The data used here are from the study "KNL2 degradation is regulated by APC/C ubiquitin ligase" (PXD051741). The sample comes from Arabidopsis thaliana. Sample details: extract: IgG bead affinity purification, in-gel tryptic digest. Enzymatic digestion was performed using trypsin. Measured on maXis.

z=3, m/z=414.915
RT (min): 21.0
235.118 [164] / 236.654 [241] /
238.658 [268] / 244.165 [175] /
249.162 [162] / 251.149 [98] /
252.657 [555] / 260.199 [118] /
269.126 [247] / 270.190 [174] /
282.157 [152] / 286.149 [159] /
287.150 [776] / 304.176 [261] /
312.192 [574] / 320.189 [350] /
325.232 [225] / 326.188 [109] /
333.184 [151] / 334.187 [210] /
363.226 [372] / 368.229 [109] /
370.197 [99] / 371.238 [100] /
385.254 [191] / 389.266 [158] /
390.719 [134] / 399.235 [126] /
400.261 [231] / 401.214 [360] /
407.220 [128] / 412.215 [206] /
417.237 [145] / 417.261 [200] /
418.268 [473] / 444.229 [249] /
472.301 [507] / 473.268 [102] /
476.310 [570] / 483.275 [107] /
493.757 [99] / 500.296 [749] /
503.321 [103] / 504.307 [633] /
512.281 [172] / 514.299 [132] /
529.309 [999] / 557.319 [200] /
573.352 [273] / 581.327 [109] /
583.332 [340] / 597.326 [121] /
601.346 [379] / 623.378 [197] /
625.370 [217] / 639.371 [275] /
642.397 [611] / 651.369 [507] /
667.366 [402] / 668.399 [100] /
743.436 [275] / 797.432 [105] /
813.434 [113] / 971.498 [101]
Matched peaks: 244.165 is y2 +PK | 400.261 is y3 +R | 529.309 is y4 +E | 642.397 is y5 +L | 743.436 is y6 +T | 304.176 is b2 +FR | 500.296 is b4 +PV | 601.346 is b5 +T | 512.281 is y4-NH3 | 625.370 is y5-NH3 | 287.150 is b2-NH3 | 483.275 is b4-NH3 | 583.332 is b5-H2O | 472.301 is a4 | 573.352 is a5 | 399.235 is internal LER
First choice: FRPVTLERPK
Reliability: near certain
Modified residues: none
Formula: C57H95N17O14
Bonds covered: 6 of 9
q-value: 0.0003
Neutral mass: 1241.723 Da
Residues whose order the peaks leave open: F1-R2, P3-V4, P9-K10